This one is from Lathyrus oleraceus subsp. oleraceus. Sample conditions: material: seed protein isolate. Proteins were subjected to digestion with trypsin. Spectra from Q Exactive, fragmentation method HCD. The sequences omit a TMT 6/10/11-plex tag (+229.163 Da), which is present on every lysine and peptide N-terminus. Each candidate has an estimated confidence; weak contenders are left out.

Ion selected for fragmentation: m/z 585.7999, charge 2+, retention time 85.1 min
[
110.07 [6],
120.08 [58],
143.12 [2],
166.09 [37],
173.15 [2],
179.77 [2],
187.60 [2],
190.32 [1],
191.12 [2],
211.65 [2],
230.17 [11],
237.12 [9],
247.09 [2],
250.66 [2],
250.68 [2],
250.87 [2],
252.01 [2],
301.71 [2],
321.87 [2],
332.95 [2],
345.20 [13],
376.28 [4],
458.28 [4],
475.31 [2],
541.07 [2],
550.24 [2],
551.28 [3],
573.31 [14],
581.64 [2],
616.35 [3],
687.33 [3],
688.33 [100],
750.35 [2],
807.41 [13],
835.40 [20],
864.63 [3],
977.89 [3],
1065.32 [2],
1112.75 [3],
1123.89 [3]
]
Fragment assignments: {"688.33": "b4+", "120.08": "immonium F", "166.09": "y1+", "835.40": "b5+", "573.31": "b3+", "807.41": "a5+", "345.20": "b1+", "230.17": "tag ion", "237.12": "y2+", "458.28": "b2+"}
Top hit: DLDDFVAF
Conf.: 99%
Modified residues: only the fixed ones
Chemical formula: C52[13C]4H80N9[15N]O17
Calculated monoisotopic mass: 1169.5807 Da
Error: +3.8 ppm
Explained intensity: 79%
Backbone bonds with an ion: 7 of 7
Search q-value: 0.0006
Source protein: protein disulfide-isomerase (KIW84_064444, A0A9D4WBQ9)
Location: 241-248
Protein's organism: Pisum sativum
Measured neutral mass: 1169.585 Da